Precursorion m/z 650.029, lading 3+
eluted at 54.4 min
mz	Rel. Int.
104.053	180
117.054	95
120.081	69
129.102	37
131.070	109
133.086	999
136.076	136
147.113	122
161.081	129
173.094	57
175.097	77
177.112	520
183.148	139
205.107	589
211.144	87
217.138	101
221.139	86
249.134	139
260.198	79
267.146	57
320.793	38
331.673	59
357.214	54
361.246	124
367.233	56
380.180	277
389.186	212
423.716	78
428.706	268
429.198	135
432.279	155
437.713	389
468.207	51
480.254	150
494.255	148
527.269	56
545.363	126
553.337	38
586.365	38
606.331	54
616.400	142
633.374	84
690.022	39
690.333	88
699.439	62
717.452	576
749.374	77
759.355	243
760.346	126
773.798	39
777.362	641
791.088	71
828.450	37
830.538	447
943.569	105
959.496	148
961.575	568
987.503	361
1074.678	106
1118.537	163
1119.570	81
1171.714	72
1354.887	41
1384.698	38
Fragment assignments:
| m/z | ion |
|---|---|
| 104.053 | imm. M |
| 129.102 | y1-18 |
| 136.076 | imm. Y |
| 147.113 | y1 |
| 173.094 | int TA |
| 183.148 | int PI-28 |
| 211.144 | int PI |
| 260.198 | y2 |
| 357.214 | int TALA |
| 361.246 | y3 |
| 380.180 | b7-18^2 |
| 389.186 | b7^2 |
| 428.706 | b8-18^2 |
| 429.198 | b8-17^2 |
| 432.279 | y4 |
| 437.713 | b8^2 |
| 494.255 | b9^2 |
| 527.269 | b5 |
| 545.363 | y5 |
| 586.365 | y11^2 |
| 616.400 | y6 |
| 690.333 | b6 |
| 699.439 | y7-18 |
| 717.452 | y7 |
| 749.374 | a7 |
| 759.355 | b7-18 |
| 760.346 | b7-17 |
| 777.362 | b7 |
| 830.538 | y8 |
| 943.569 | y9-18 |
| 961.575 | y9 |
| 987.503 | b9 |
| 1118.537 | b10 |
| 1171.714 | y11 |
Assignment: QNRAGYSPIMLTALATLK
Estimated probability: 99%
Explained intensity: 61% | From protein: KN motif and ankyrin repeat domain-containing protein 2 (KANK2, Q63ZY3) | Organism: Homo sapiens | Observed mass: 1947.065 Da

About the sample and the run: The sample was prepared from Homo sapiens. The peptides result from digestion with trypsin. Fragmented by HCD.